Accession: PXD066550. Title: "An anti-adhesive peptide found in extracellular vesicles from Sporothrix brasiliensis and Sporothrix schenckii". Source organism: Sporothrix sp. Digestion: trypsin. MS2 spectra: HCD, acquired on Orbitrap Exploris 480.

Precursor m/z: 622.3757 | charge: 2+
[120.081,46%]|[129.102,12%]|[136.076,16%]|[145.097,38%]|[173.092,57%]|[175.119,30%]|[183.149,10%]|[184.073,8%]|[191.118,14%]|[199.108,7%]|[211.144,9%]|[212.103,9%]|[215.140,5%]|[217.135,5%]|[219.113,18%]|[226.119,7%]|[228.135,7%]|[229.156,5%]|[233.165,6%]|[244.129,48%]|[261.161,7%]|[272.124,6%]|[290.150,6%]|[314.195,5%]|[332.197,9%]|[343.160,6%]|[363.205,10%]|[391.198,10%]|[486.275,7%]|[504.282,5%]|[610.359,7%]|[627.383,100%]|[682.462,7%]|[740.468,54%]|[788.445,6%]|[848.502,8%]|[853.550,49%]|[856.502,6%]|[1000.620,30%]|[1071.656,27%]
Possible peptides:
#1 TAAFLLPILER, high, 99%
Calculated monoisotopic mass: 1242.7336 Da
Error: +2.6 ppm
Residues whose order the peaks leave open: T1-A2, P7-E10
Peak labels:
[120.081,46%] imm F|[129.102,12%] unknown|[136.076,16%] unknown|[145.097,38%] a_2|[173.092,57%] b_2|[175.119,30%] y_1|[183.149,10%] internal LP-CO|[184.073,8%] unknown|[191.118,14%] internal AF-CO|[199.108,7%] unknown|[211.144,9%] internal LP|[212.103,9%] unknown|[215.140,5%] unknown|[217.135,5%] unknown|[219.113,18%] internal AF|[226.119,7%] b_3-H2O|[228.135,7%] unknown|[229.156,5%] unknown|[233.165,6%] internal FL-CO|[244.129,48%] b_3|[261.161,7%] internal FL|[272.124,6%] unknown|[290.150,6%] internal AAF|[314.195,5%] y_5 2+|[332.197,9%] internal AFL|[343.160,6%] unknown|[363.205,10%] a_4|[391.198,10%] b_4|[486.275,7%] b_5-H2O|[504.282,5%] b_5|[610.359,7%] y_5-NH3|[627.383,100%] y_5|[682.462,7%] unknown|[740.468,54%] y_6|[788.445,6%] unknown|[848.502,8%] unknown|[853.550,49%] y_7|[856.502,6%] unknown|[1000.620,30%] y_8|[1071.656,27%] y_9